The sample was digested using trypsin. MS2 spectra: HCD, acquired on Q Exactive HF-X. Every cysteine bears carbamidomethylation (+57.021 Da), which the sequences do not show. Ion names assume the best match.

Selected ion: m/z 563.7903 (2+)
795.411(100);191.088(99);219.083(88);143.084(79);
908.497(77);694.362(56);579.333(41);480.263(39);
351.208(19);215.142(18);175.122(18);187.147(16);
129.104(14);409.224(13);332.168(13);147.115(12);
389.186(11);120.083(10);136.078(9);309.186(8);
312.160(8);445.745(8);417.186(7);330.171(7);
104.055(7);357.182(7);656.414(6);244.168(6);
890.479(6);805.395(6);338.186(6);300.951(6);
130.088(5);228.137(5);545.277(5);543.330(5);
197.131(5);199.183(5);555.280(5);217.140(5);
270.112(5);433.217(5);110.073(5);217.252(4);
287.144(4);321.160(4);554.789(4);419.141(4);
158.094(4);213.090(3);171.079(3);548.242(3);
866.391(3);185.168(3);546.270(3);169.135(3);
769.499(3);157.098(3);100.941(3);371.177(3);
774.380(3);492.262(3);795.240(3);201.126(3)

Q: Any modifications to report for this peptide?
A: No, none.

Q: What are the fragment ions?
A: 175.122 is y1 +R | 338.186 is y2 +Y | 409.224 is y3 +A | 480.263 is y4 +A | 579.333 is y5 +V | 694.362 is y6 +D | 795.411 is y7 +T | 908.497 is y8 +L | 219.083 is b2 +SM | 332.168 is b3 +L | 433.217 is b4 +T | 548.242 is b5 +D | 158.094 is y1-NH3 | 321.160 is y2-NH3 | 890.479 is y8-H2O | 445.745 is y8-H2O++ | 191.088 is a2 | 554.789 is precursor-H2O++ | 555.280 is precursor-NH3++ | 143.084 is int. AA | 187.147 is int. LT-CO | 197.131 is int. LT-H2O | 215.142 is int. LT | 312.160 is int. LTD-H2O | 330.171 is int. LTD | 357.182 is int. DVAA | 104.055 is imm(M) | 136.078 is imm(Y)

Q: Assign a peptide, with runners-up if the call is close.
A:
1. SMLTDVAAYR, near certain, 99%

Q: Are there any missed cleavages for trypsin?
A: No missed cleavages.

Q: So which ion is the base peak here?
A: The ion y7 gives the peak at m/z 795.411; it corresponds to the last 7 residues (TDVAAYR), charge 1+.

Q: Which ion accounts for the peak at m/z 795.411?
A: m/z 795.411, ion y7, the last 7 residues (TDVAAYR), charge 1+.

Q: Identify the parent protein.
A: PF03932 family protein CutC (cutC, A0A1D2LQ14, Brochothrix thermosphacta), residues 76 to 85.